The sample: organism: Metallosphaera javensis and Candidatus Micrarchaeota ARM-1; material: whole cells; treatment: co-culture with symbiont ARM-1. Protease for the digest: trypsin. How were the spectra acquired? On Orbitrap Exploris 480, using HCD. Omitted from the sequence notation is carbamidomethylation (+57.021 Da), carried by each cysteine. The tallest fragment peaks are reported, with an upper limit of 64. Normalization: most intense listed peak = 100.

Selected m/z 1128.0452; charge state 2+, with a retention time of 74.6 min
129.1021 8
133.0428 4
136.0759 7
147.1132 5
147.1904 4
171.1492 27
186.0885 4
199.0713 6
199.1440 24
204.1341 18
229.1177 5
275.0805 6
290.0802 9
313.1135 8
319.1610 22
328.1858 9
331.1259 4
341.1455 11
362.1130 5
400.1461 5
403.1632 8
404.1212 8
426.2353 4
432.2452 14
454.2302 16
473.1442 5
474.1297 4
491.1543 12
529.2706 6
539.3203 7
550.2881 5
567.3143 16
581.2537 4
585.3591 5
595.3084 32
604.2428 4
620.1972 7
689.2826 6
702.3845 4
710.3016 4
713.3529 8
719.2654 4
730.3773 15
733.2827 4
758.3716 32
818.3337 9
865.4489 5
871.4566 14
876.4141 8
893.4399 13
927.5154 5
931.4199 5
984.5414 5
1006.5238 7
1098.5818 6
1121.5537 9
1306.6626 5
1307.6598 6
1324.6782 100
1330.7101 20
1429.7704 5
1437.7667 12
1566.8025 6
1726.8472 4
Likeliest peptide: VVESNCEIPENLLYYIDGK
P(correct): 0.99
Not ruled out: -
Mods: only the fixed ones
Chemical formula: C100H155N23O34S
Calculated mass: 2254.0828 Da
Matched intensity: 74%
Bond coverage: 15 of 18
Order taken from the database: S4-N5, P9-E10
Identified fragments: 1324.6782 -> y11, 758.3716 -> y6, 595.3084 -> y5, 171.1492 -> a2, 199.1440 -> b2, 319.1610 -> y3, 204.1341 -> y2, 567.3143 -> int. PENLL, 454.2302 -> int. IPEN, 730.3773 -> int. PENLLY, 871.4566 -> y7, 432.2452 -> y4, 1437.7667 -> y12, 491.1543 -> int. ESNC, 341.1455 -> int. PEN, 290.0802 -> int. CE, 818.3337 -> b7, 328.1858 -> b3, 129.1021 -> y1-H2O, 404.1212 -> int. NCE, 313.1135 -> int. ESN-H2O, 403.1632 -> int. CEI, 136.0759 -> immonium Y, 1098.5818 -> y9, 1307.6598 -> y11-NH3, 275.0805 -> int. NC, 1566.8025 -> y13, 147.1132 -> y1, 1306.6626 -> y11-H2O, 229.1177 -> int. VE, 362.1130 -> int. SNC, 931.4199 -> b8, 984.5414 -> y8, 331.1259 -> int. ESN, 1726.8472 -> y14, 133.0428 -> immonium C(cam)